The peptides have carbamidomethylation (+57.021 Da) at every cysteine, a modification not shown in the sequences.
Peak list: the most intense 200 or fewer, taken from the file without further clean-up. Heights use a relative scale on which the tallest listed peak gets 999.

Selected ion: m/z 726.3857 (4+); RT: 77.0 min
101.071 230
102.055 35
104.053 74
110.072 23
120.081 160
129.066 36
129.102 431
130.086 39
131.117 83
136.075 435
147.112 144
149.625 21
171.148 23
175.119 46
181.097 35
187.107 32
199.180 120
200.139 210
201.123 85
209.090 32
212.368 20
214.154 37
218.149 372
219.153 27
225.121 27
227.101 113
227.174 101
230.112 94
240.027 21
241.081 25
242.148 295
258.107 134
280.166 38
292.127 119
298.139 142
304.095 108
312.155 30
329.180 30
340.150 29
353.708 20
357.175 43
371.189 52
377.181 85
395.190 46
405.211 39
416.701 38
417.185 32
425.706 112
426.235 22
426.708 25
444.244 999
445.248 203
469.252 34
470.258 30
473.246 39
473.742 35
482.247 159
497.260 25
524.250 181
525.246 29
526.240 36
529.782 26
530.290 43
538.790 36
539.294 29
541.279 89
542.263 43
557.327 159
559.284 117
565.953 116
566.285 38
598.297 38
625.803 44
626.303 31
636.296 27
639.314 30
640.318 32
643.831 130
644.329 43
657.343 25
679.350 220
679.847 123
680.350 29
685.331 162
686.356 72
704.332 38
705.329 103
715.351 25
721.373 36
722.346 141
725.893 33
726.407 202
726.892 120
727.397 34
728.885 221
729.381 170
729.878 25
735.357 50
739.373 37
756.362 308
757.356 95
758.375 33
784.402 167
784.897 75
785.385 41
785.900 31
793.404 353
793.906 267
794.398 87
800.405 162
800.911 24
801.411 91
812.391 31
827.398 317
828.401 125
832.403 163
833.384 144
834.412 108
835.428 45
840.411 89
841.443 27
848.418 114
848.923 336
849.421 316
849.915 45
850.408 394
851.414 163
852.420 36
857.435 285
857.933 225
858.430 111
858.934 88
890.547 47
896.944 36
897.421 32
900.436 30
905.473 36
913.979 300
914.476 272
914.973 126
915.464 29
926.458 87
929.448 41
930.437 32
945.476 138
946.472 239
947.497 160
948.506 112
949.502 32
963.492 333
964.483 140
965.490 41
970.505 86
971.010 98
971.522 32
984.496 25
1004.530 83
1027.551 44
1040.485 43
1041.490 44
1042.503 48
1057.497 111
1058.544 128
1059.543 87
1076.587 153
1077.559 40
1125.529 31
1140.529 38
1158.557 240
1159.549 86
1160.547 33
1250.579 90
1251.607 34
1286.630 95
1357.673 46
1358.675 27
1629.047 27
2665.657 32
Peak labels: a1 (101.07); Imm-E (102.06); Imm-F (120.08); y1-H2O (129.10); y1-NH3 (130.09); Imm-Y (136.08); y1 (147.11); internal VS (187.11); internal LL-CO (199.18); y2-H2O (200.14); y2-NH3 (201.12); b2-NH3 (209.09); internal QL-CO (214.15); y2 (218.15); y2 M+1 (219.15); internal PE (227.10); internal LL (227.17); internal TQ (230.11); internal QL (242.15); internal QE (258.11); internal YQ (292.13); internal PEA (298.14); y3-H2O (329.18); internal QEV (357.18); internal LQE (371.19); b4-NH3 (395.19); internal YQL (405.21); y4-H2O (426.24); y4 (444.24); y4 M+1 (445.25); internal LQEV (470.26); b5-H2O (541.28); b5-NH3 (542.26); y5 (557.33); b5 (559.28); y11^2 (643.83); y11^2 M+1 (644.33); y12^2 (679.35); y12^2 M+1 (679.85); y12^2 M+2 (680.35); b6-H2O (704.33); b6-NH3 (705.33); b6 (722.35); y13^2 (728.89); y13^2 M+1 (729.38); y13^2 M+2 (729.88); y14-H2O^2 (784.40); y14-H2O^2 M+1 (784.90); y14^2 (793.40); y14^2 M+1 (793.91); y7 (800.41); y7 M+1 (801.41); b7-H2O (832.40); b7-NH3 (833.38); y15-H2O^2 (848.42); y15-NH3^2 (848.92); y15-NH3^2 M+1 (849.42); b7 (850.41); b7 M+1 (851.41); b7 M+2 (852.42); y15^2 (857.44); y15^2 M+1 (857.93); y15^2 M+2 (858.43); y15^2 M+3 (858.93); y16-NH3^2 (905.47); y16^2 (913.98); y16^2 M+1 (914.48); y16^2 M+2 (914.97); y8 (929.45); b8-H2O (945.48); b8-NH3 (946.47); b8 (963.49); y17^2 (970.51); y17^2 M+1 (971.01); y9-NH3 (1040.49); y9-NH3 M+1 (1041.49); y9 (1057.50); b9 (1076.59); y10 (1158.56); y12 (1357.67); y12 M+1 (1358.68)
Proposed sequence: QPVSFYQLLLQEVAKTQENELPEAK (confident, 99%)
Modifications: none
Formula: C131H208N32O42
Monoisotopic mass: 2901.5124 Da
Intensity explained: 68%
From protein: Fibronectin type III domain-containing protein 8 (FNDC8, Q8TC99)
Residues: 205-229
Species: Homo sapiens
Measured neutral mass: 2901.514 Da
Order not fixed by the main ion series: Q1-F5, N19-E20, P22-E23

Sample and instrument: Organism(s): Homo sapiens. The digest was prepared with trypsin. Frag. method: HCD.